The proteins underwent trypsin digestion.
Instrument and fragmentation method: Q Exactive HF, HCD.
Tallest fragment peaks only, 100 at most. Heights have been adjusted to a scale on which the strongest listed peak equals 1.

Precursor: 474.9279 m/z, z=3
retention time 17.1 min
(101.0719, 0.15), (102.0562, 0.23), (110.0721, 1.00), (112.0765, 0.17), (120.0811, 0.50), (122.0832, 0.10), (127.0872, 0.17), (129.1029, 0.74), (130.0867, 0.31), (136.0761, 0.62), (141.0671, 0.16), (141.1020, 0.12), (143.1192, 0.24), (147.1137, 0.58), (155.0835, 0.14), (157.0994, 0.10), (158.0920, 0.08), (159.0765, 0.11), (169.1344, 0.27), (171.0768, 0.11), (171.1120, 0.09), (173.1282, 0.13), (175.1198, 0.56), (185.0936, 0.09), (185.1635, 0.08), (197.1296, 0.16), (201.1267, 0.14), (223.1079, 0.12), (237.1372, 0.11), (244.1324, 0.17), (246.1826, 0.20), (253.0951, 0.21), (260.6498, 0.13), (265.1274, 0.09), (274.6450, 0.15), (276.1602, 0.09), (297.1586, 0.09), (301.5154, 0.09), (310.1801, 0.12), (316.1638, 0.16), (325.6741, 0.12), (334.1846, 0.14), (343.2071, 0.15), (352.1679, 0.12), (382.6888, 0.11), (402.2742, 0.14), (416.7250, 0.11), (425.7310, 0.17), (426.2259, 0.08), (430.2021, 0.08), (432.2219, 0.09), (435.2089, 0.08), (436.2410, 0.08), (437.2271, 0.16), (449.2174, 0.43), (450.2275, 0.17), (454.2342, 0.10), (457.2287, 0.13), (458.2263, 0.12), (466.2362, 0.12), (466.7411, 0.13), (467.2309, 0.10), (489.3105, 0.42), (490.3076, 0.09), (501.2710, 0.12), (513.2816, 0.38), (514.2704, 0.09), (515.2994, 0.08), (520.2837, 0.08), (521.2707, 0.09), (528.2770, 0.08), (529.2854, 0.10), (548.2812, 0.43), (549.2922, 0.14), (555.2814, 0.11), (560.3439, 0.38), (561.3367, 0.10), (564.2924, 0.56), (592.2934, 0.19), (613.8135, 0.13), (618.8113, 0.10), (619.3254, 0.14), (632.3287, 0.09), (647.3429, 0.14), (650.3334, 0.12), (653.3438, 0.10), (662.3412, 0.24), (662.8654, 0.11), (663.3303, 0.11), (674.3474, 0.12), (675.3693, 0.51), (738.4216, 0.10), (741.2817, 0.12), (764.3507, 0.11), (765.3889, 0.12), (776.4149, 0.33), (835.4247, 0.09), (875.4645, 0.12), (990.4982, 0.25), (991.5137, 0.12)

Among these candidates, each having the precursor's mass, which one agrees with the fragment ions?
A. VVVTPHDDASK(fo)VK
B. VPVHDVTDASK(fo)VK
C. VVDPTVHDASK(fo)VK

VPVHDVTDASK(fo)VK, option B.

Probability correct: 0.90
Peak assignments: [(110.07, "H immonium"), (129.10, "y1-H2O"), (130.09, "y1-NH3"), (147.11, "y1"), (169.13, "a2"), (197.13, "b2"), (246.18, "y2"), (274.65, "b5++"), (402.27, "y3"), (432.22, "b8++"), (449.22, "int PVHD"), (489.31, "y4"), (548.28, "b5"), (555.28, "y10-H2O++"), (560.34, "y5"), (564.29, "y10++"), (613.81, "y11++"), (647.34, "b6"), (653.34, "y12-H2O++"), (662.34, "y12++"), (675.37, "y6"), (776.41, "y7"), (990.50, "y9")]